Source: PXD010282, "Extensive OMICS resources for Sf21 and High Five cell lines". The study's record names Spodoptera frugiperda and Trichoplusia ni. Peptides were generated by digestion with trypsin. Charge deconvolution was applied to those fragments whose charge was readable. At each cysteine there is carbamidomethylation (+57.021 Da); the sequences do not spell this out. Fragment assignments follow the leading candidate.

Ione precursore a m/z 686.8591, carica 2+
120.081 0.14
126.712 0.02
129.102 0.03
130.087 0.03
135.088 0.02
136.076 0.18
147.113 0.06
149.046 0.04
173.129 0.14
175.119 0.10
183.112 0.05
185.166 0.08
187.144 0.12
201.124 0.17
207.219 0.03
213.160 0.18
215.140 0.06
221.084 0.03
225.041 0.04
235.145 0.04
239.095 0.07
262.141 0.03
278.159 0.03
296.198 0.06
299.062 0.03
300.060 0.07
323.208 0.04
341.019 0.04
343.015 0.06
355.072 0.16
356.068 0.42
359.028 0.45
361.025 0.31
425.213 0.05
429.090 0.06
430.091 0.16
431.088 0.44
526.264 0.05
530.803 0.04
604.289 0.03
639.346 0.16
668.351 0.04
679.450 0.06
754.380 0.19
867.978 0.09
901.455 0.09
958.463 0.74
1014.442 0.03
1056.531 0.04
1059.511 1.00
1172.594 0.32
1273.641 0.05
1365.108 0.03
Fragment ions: 175.12: y1 +R | 425.21: y3 +SY | 526.26: y4 +T | 639.35: y5 +L | 754.38: y6 +D | 901.46: y7 +F | 958.46: y8 +G | 1059.51: y9 +T | 1172.59: y10 +I | 1273.64: y11 +T | 201.12: b2 +VT | 183.11: b2-H2O | 296.20: b3-H2O | 173.13: a2 | 187.14: int(TI-CO) | 215.14: int(TI) | 120.08: F immonium | 136.08: Y immonium
Candidates:
  VTITGFDLTSYR [0.99]
Molecular formula: C62H97N15O20 | Calculated monoisotopic mass: 1371.7034 Da | Mass error: +0.2 ppm | Matched intensity: 53% | Observed mass: 1371.704 Da | Residues whose order the peaks leave open: S10-Y11